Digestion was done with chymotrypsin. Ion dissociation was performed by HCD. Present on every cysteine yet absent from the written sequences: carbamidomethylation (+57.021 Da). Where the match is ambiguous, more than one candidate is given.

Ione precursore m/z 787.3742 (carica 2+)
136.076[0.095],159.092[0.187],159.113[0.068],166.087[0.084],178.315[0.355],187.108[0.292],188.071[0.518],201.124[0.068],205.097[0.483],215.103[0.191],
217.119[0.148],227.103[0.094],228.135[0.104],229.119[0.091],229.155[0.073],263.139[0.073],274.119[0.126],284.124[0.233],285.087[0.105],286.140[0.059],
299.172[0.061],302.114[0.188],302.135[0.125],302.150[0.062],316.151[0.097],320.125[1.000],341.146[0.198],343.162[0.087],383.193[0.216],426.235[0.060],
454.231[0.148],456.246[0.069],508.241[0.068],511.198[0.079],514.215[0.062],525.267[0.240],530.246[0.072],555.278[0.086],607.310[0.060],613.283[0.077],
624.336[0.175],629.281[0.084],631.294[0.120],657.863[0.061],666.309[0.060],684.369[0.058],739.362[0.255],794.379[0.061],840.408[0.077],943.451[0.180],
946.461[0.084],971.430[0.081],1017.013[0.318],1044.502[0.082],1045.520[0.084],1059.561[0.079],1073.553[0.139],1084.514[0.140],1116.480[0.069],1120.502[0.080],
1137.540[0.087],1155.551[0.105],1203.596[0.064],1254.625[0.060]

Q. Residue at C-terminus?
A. W (tryptophan).

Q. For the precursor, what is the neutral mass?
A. 1572.734 Da, calculated as (m/z − 1.00728) × 2.

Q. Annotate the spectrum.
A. 205.097 y1 +W, 320.125 y2 +D, 943.451 y8, 1044.502 y9 +T, 215.103 b2 +N(+0.98)V, 302.135 b3 +S, 530.246 b5 +VE, 631.294 b6 +T, 971.430 b9 +PEN, 1084.514 b10 +L, 1155.551 b11 +A, 1254.625 b12 +V, 302.114 y2-H2O, 284.124 b3-H2O, 383.193 b4-H2O, 613.283 b6-H2O, 1137.540 b11-H2O, 187.108 a2, 201.124 internal VE-CO, 227.103 internal PE, 228.135 internal NL, 229.119 internal VE, 286.140 internal AVD, 299.172 internal NLA, 316.151 internal SVE, 341.146 internal PEN, 454.231 internal PENL, 525.267 internal PENLA, 624.336 internal PENLAV, 159.092 immonium W

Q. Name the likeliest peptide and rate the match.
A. N(+0.98)VSVETPENLAVDW [0.98]